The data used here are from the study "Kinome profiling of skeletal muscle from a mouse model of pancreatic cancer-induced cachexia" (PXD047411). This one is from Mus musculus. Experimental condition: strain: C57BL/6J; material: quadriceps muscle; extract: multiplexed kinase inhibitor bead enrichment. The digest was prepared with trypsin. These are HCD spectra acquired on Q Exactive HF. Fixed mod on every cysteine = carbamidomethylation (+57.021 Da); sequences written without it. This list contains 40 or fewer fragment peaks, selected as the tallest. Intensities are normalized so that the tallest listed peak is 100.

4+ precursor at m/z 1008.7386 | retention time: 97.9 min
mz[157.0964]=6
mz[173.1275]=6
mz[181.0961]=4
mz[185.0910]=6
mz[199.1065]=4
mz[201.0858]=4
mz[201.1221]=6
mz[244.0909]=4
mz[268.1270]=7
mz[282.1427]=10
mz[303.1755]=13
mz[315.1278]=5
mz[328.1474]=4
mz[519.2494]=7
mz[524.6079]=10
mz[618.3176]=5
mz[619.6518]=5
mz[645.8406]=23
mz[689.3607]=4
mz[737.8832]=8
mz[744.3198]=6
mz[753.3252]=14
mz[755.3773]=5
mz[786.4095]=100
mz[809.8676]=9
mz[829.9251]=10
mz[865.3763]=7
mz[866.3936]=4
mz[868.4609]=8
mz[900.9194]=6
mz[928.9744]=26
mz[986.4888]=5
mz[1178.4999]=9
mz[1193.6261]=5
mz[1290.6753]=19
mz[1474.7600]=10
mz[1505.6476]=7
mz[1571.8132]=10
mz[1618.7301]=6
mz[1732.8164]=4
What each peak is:
- 303.1755: y3+ +AGR
- 519.2494: y5+ +TD
- 618.3176: y6+ +V
- 755.3773: y7+ +H
- 868.4609: y8+ +L
- 1193.6261: y11+ +PLD
- 1290.6753: y12+ +P
- 645.8406: y12++
- 689.3607: y13++ +S
- 1474.7600: y14+ +P
- 737.8832: y14++
- 1571.8132: y15+ +P
- 786.4095: y15++
- 524.6079: y15+++
- 829.9251: y16++ +S
- 928.9744: y18++ +PT
- 619.6518: y18+++
- 986.4888: y19++ +D
- 201.0858: b2+ +AE
- 315.1278: b3+ +N
- 865.3763: b9+
- 1178.4999: b12+ +PSE
- 1505.6476: b15+ +PTE
- 753.3252: b15++
- 1618.7301: b16+ +I
- 809.8676: b16++
- 744.3198: b15-H2O++
- 900.9194: b18-H2O++
- 157.0964: internal-GV
- 173.1275: internal-LS-CO
- 181.0961: internal-PT-H2O
- 185.0910: internal-PS
- 199.1065: internal-PT
- 201.1221: internal-LS
- 244.0909: internal-EN
- 282.1427: internal-SPP
- 328.1474: internal-EPT
Top hit: AENEAGVGHPSEPTEILSIEDPTSPPSPPLDLHVTDAGR
ID confidence: very strong
Molecular formula: C173H271N47O64
Theoretical neutral mass: 4030.9396 Da
Precursor error: -3.5 ppm
Explained intensity: 96%
Protein: Titin (Ttn, A2ASS6)
Residues: 16049-16087
Protein's organism: Mus musculus
Precursor neutral mass: 4030.925 Da
Residues the ladder does not order: A1-E2, E4-H9, P10-E12, P13-E15, L17-E20, P22-T23, P29-D31, T35-D36, A37-R39